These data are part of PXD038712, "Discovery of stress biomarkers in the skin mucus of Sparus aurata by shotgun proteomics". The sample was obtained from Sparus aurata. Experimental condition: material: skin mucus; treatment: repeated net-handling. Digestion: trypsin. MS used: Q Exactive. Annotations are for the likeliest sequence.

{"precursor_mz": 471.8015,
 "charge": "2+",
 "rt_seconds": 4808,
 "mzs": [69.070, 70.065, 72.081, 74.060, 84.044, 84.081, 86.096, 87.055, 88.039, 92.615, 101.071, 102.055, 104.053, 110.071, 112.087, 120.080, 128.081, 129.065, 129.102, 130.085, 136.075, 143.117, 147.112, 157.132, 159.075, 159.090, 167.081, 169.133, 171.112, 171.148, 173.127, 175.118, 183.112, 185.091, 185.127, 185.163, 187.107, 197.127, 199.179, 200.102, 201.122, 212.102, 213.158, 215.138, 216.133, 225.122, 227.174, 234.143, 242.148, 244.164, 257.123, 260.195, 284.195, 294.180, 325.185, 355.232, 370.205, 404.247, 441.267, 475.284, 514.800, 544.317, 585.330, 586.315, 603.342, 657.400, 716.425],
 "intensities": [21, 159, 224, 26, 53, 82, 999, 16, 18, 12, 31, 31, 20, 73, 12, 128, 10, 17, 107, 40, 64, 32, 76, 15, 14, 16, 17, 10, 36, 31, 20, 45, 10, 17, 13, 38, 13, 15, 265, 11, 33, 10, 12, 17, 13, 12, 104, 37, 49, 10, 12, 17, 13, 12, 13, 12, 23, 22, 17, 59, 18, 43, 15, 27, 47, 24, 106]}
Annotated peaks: 147.112 y1 +K, 234.143 y2 +S, 404.247 y4 +GI, 475.284 y5 +A, 603.342 y6 +Q, 716.425 y7 +I, 227.174 b2 +LI, 129.102 y1-H2O, 130.085 y1-NH3, 216.133 y2-H2O, 585.330 y6-H2O, 586.315 y6-NH3, 199.179 a2, 129.065 int AG, 143.117 int GI-CO, 171.112 int GI, 173.127 int IS-CO, 183.112 int IS-H2O, 200.102 int QA, 201.122 int IS, 242.148 int IQ, 257.123 int QAG, 355.232 int IIQ, 370.205 int IQAG, 84.044 immonium Q-NH3, 84.081 immonium K-NH3, 86.096 immonium L/I, 101.071 immonium Q
Interpretation: LIIQAGISK [very strong]
Modified residues: none | Formula: C43H79N11O12 | Monoisotopic mass: 941.5910 Da | Precursor error: -2.7 ppm | Explained intensity: 65% | Measured neutral mass: 941.588 Da | Order taken from the database: G6-I7